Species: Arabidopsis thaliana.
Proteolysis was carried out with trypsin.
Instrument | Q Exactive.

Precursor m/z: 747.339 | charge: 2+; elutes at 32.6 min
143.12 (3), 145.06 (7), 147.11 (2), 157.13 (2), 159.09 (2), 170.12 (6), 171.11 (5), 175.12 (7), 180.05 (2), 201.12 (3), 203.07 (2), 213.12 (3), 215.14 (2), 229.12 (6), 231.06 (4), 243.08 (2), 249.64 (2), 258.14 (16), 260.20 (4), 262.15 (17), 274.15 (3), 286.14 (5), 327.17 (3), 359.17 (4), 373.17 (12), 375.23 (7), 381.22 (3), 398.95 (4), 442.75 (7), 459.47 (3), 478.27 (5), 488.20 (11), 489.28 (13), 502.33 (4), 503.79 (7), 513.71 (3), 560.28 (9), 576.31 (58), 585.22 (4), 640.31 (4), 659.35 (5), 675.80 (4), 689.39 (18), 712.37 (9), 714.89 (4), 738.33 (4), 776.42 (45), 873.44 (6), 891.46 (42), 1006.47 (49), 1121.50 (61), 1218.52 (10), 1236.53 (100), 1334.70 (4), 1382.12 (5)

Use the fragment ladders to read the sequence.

With m/z 747.339 and charge 2+, the precursor has a neutral mass of 1492.663 Da.

y ions: C-terminus first, starting mass water plus a proton (19.018):
y1 175.12: +156.10 = R
y2 262.15: +87.03 = S
y3 375.23: +113.08 = L/I
y4 489.28: +114.05 = N
y5 576.31: +87.03 = S
y6 689.39: +113.08 = L/I
y7 776.42: +87.03 = S
y8 891.46: +115.04 = D
y9 1006.47: +115.01 = D
y10 1121.50: +115.03 = D
y11 1236.53: +115.03 = D
How far from the last y ion to MH+? 257.14 = a gap (could be E + K, or R + T, in either order)

Stepping through the b ions from the N-terminus, beginning from a proton (1.007):
b2 145.06: +144.05 = a gap (could be G + S, in either order)
b3 258.14: +113.08 = L/I
b4 373.17: +115.03 = D
b5 488.20: +115.03 = D

Result: <gap 144.05>LDDDDSLSNLSR, incomplete where a mass is shown. Each L may be isoleucine.

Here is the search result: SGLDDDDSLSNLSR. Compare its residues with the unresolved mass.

The gap of 144.05 is SG, calculated 144.053.
Whole peptide: calculated 1492.664 Da, measured 1492.663.

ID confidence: confident
Peak identities:
1236.53: y11+
1121.50: y10+
576.31: y5+
1006.47: y9+
776.42: y7+
891.46: y8+
689.39: y6+
262.15: y2+
258.14: b3+
489.28: y4+
373.17: b4+
488.20: b5+
1218.52: y11-H2O+
145.06: b2+
375.23: y3+
175.12: y1+
873.44: y8-H2O+
229.12: internal LD
286.14: internal GLD
171.11: internal GL
585.22: b6-H2O+
738.33: precursor-H2O++
231.06: internal DD
201.12: internal SL
143.12: internal GL-CO
203.07: internal DS